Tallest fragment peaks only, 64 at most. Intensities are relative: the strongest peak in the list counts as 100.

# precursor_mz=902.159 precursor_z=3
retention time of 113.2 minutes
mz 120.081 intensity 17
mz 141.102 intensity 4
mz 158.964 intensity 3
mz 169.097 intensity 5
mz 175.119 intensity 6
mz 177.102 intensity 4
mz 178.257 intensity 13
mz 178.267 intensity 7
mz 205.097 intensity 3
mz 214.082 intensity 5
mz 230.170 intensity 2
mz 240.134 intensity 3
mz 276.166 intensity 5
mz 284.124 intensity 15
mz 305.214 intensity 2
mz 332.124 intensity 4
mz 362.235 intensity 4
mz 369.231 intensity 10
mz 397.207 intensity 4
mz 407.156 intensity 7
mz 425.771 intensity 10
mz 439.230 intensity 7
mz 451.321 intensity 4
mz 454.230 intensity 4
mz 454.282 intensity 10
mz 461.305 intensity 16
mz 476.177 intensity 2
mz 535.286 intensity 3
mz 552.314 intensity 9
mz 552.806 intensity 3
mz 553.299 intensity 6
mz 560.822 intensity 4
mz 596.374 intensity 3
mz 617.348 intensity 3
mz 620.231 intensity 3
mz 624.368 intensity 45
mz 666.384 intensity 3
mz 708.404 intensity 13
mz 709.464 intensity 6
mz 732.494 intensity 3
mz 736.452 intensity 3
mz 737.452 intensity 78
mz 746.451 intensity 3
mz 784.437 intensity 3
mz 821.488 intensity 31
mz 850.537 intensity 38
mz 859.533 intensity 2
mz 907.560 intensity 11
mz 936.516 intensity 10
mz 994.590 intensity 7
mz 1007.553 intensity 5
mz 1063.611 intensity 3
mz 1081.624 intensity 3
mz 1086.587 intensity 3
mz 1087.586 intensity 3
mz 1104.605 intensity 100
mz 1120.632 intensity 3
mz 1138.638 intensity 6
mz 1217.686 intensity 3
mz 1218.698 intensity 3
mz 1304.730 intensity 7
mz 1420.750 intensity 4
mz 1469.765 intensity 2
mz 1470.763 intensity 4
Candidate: [+304.2071]-GVYIIGSSGFDSIPADLGVLYTR 99%
Formula: C118[13C]7H195N27[15N]2O37
Calculated mass: 2703.4444 Da
Intensity explained: 82%
Bonds covered: 20 of 22
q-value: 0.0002
Protein: Saccharopine dehydrogenase-like oxidoreductase (Sccpdh, Q8R127)
Protein positions: 145-167
Order not shown by the fragments: F10-D11, G18-V19
Fragment assignments: 120.08 F immonium, 141.10 int PA-CO, 169.10 int PA, 175.12 y1+, 177.10 int GF-CO, 205.10 int GF, 276.17 y2+, 284.12 int PAD, 305.21 cleaved tag, 362.24 b1+, 397.21 int IPAD, 407.16 int SGFD, 439.23 y3+, 454.23 int PADLG, 461.31 b2+, 535.29 y4-NH3+, 552.31 y4+, 552.81 y10++, 553.30 int PADLGV, 596.37 a3+, 624.37 b3+, 708.40 y6+, 737.45 b4+, 821.49 y7+, 850.54 b5+, 907.56 b6+, 936.52 y8+, 994.59 b7+, 1007.55 y9+, 1063.61 b8-H2O+, 1081.62 b8+, 1086.59 y10-H2O+, 1087.59 y10-NH3+, 1104.61 y10+, 1120.63 b9-H2O+, 1138.64 b9+, 1217.69 y11+, 1218.70 y11+ isotope, 1304.73 y12+, 1469.77 b12-H2O+, 1470.76 b12-H2O+ isotope

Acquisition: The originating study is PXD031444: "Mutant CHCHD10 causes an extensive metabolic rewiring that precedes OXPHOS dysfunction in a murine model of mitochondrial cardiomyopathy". This sample is of Mus musculus origin. Experimental condition: material: heart. Proteins were proteolysed with trypsin. The fragmentation method was HCD, and the measurements were made on Orbitrap Fusion Lumos.